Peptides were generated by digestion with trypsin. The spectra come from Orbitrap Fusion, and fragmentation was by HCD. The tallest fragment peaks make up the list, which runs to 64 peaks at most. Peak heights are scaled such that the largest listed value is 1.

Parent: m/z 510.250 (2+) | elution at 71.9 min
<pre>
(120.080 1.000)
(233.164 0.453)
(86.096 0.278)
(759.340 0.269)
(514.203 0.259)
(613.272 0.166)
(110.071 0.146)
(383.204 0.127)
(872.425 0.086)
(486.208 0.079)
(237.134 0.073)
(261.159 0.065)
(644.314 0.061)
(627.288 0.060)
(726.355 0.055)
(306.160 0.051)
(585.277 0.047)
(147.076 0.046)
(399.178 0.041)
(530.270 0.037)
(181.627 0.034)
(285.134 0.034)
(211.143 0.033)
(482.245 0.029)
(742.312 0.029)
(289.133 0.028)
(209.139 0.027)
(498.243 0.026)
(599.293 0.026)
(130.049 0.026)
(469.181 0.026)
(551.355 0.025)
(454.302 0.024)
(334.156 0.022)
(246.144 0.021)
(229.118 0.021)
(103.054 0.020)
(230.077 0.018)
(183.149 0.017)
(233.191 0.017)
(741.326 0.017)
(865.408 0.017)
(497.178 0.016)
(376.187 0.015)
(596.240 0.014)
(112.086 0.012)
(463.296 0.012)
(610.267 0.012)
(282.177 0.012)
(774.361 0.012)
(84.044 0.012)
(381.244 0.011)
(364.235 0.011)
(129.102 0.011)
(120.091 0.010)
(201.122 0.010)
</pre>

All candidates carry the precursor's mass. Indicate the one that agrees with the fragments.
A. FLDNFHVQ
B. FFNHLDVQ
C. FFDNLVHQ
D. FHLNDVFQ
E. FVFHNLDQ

Candidate A. The matched b and y ions number 10 for A, 5 for B, 3 for C, 5 for D and 2 for E.

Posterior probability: 99%
Peaks accounted for: Imm-Q-17 = 84.044; Imm-L/I = 86.096; Imm-H = 110.071; Imm-F = 120.080; y1-17 = 130.049; y1 = 147.076; HV-28 internal = 209.139; y2-17 = 229.118; DN internal = 230.077; a2 = 233.164; HV internal = 237.134; y2 = 246.144; b2 = 261.159; FH internal = 285.134; b3 = 376.187; y3 = 383.204; NFH internal = 399.178; NFHV internal = 498.243; DNFH internal = 514.203; y4 = 530.270; y5-17 = 627.288; y5 = 644.314; y6-18 = 741.326; y6-17 = 742.312; y6 = 759.340; b6 = 774.361; y7 = 872.425